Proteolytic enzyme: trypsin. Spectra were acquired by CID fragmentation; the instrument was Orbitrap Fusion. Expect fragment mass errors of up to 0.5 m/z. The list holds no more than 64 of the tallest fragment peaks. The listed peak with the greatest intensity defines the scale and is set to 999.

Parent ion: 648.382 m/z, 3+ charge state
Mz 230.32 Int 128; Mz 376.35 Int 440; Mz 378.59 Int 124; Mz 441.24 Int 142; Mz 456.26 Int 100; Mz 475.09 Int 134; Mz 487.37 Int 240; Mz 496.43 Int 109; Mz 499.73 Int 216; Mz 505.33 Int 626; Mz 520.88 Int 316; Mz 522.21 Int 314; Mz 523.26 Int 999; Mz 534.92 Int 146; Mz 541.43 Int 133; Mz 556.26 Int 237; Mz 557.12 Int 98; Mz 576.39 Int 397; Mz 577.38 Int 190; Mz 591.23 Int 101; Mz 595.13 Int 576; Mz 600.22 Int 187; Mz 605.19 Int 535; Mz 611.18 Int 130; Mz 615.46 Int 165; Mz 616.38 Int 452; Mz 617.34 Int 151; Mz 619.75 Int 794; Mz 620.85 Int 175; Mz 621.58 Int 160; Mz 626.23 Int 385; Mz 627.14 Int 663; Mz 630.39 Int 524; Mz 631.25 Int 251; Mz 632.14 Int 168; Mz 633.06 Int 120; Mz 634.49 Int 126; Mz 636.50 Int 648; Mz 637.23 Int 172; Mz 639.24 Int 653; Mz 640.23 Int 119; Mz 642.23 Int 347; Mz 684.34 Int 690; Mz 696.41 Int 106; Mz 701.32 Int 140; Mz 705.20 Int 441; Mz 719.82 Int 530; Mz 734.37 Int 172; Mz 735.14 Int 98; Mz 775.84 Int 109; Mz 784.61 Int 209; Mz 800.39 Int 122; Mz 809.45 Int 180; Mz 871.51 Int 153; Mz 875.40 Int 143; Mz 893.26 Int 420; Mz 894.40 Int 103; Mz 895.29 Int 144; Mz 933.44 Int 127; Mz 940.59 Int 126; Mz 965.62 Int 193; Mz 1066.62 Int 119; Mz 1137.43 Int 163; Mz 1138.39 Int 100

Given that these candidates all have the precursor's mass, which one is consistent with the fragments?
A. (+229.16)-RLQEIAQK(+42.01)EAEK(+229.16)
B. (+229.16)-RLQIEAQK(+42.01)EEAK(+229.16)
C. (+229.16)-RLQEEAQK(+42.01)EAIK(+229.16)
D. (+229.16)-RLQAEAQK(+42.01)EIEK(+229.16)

Selected: A, (+229.16)-RLQEIAQK(+42.01)EAEK(+229.16). Matched b and y fragment ions: 14 for A, 11 for B, 5 for C and 7 for D.

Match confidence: very high, 99%
Peak labels: 619.75 = b8++, 684.34 = b9++, 505.33 = y2, 719.82 = b10++, 705.20 = y4, 376.35 = y1, 576.39 = y3, 487.37 = y2-H2O, 784.61 = b11++, 577.38 = y3 M+1, 534.92 = b7++, 875.40 = y5, 940.59 = b6